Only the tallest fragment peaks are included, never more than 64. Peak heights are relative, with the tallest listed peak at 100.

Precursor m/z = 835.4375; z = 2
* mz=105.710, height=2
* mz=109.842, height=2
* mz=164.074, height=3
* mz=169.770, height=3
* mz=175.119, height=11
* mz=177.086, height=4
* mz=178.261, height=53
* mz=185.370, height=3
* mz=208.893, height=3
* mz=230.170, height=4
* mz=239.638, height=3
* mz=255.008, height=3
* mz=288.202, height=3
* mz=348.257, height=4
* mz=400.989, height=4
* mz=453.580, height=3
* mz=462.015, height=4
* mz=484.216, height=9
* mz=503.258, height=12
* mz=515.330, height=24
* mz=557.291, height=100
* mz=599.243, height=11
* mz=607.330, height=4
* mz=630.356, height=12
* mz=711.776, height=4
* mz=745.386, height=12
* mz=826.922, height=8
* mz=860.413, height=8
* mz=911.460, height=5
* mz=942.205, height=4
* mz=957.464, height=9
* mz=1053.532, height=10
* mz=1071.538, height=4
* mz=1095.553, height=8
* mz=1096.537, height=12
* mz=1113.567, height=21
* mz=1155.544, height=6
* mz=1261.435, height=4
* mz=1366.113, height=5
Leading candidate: [TMTpro]-HDPRDDDLNLR [99%]
Molecular formula: C63[13C]7H113N21[15N]2O24; Monoisotopic mass: 1668.8504 Da; Bond coverage: 7 of 10; Taxon: Mus musculus; Measured neutral mass: 1668.860 Da
Peak annotations: 175.119 y_1, 288.202 y_2, 515.330 y_4, 630.356 y_5, 745.386 y_6, 860.413 y_7, 1113.567 y_9, 1155.544 b_7, 1095.553 y_9-H2O, 1096.537 y_9-NH3, 826.922 precursor-NH3²⁺, 484.216 DPRD internal, 599.243 PRDDD internal

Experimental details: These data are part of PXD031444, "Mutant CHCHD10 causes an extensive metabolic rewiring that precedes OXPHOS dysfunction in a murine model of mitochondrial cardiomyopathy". Source species: Mus musculus. Conditions of this sample: material: heart. The sample was digested using trypsin. For these measurements the instrument was Orbitrap Fusion Lumos and fragmentation was done by HCD.